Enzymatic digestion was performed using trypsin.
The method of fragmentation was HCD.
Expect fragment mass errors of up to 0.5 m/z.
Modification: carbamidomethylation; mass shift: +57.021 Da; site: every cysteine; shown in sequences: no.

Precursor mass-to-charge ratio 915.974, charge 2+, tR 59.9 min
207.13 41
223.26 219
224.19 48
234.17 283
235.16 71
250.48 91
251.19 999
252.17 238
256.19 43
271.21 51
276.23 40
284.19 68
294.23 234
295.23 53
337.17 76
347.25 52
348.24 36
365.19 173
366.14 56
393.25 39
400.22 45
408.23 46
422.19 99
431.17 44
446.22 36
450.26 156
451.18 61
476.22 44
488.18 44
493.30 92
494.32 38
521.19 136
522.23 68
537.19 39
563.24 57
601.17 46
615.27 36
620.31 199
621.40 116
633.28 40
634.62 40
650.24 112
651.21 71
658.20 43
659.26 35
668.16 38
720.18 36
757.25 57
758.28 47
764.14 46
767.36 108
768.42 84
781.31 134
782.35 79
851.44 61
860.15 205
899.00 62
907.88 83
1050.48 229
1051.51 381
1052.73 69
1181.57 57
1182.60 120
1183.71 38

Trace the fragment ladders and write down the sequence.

The precursor has m/z 915.974 and charge 2+, which gives a neutral mass of 1829.933 Da.

We read the y series from the C-terminus, starting from water plus a proton (19.018):
y2 294.23: +275.21 = perhaps C(+57.02) + D, or F + K/Q, or K/Q + M(+15.99) (order unknown)
y3 393.25: +99.02 = V
y4 450.26: +57.01 = G
y5 563.24: +112.98 = L/I
y6 620.31: +57.07 = G
y7 767.36: +147.05 = F
y9 1050.48: +283.12 = perhaps P + W (order unknown)
y10 1181.57: +131.09 = M
From the last y ion to the intact peptide (MH+): 649.37 = unidentified residues

b ions, from the N-terminus, starting at a proton (1.007):
b2 251.19: +250.18 = perhaps H + L/I, or S + Y (order unknown)
b3 365.19: +114.00 = N
b4 422.19: +57.00 = G
b5 521.19: +99.00 = V
b6 650.24: +129.05 = E
b7 781.31: +131.07 = M

Combined: (250.18 Da)NGVEM(283.12 Da)FGLGV(275.21 Da). These steps give only the mass of each gap. Each L may be isoleucine.

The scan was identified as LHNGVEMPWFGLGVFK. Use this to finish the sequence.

The gap of 250.18 is LH, calculated 250.143.
The gap of 283.12 is PW, calculated 283.132.
The gap of 275.21 is FK, calculated 275.163.
Calculated mass 1829.929 Da; observed 1829.933 Da.

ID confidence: high
Marked peaks:
223.26,a2
251.19,b2
294.23,y2
337.17,a3
347.25,b3-18
365.19,b3
366.14,b3 iso1
393.25,y3
422.19,b4
450.26,y4
451.18,y4 iso1
493.30,a5
521.19,b5
563.24,y5
620.31,y6
633.28,b6-17
650.24,b6
767.36,y7
781.31,b7
782.35,b7 iso1
907.88,precursor-17^2
1050.48,y9
1181.57,y10